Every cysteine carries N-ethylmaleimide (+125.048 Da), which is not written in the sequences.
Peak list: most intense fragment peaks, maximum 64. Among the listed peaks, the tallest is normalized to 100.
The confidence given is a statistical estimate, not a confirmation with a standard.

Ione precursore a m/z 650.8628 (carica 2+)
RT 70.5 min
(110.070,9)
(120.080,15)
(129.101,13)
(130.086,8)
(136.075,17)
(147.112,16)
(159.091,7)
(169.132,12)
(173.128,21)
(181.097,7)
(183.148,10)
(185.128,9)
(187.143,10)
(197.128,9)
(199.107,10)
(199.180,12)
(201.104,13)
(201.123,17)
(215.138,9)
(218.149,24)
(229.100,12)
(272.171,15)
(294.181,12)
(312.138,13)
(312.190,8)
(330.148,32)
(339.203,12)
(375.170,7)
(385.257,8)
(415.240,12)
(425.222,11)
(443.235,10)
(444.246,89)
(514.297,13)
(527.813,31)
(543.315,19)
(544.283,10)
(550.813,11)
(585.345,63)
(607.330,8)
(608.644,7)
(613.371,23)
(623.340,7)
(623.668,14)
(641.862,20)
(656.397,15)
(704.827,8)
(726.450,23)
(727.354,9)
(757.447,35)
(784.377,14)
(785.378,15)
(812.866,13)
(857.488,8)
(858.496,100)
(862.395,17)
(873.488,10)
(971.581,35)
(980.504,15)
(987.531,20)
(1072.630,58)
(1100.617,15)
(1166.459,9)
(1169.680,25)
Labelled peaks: {"y(1)-H2O": 129.101, "y(1)-NH3": 130.086, "y(1)": 147.112, "internal VP-CO": 169.132, "internal PT-H2O": 181.097, "internal TI-CO": 187.143, "internal VP": 197.128, "internal PT": 199.107, "a(2)": 201.104, "y(2)-NH3": 201.123, "internal TI": 215.138, "y(2)": 218.149, "b(2)": 229.100, "internal PTI-H2O": 294.181, "b(3)-H2O": 312.138, "internal PTI": 312.190, "b(3)": 330.148, "a(4)": 415.240, "b(4)-H2O": 425.222, "b(4)": 443.235, "y(4)": 444.246, "y(10)-H2O++": 527.813, "y(5)": 543.315, "b(5)": 544.283, "y(11)++": 585.345, "p-H2O++": 641.862, "y(6)": 656.397, "y(7)": 757.447, "b(8)": 857.488, "y(8)": 858.496, "y(9)": 971.581, "y(10)": 1072.630, "y(11)": 1169.680}
Top hit: MPTITTLVPEAK (0.99)
Chemical formula: C58H101N13O18S | Calculated monoisotopic mass: 1299.7108 Da | Precursor error: +0.2 ppm | Intensity explained: 66% | Order not fixed by the main ion series: P9-E10

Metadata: The study covers Yarrowia lipolytica and Rhodotorula toruloides. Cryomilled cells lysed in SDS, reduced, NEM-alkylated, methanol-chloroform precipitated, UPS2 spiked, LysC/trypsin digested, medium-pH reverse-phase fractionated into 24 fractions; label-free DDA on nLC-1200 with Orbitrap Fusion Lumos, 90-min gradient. Experimental condition: strain: IFO0880; material: cells; method: label-free data-dependent acquisition, Orbitrap Fusion Lumos. For digestion, trypsin was used. Acquired with HCD fragmentation.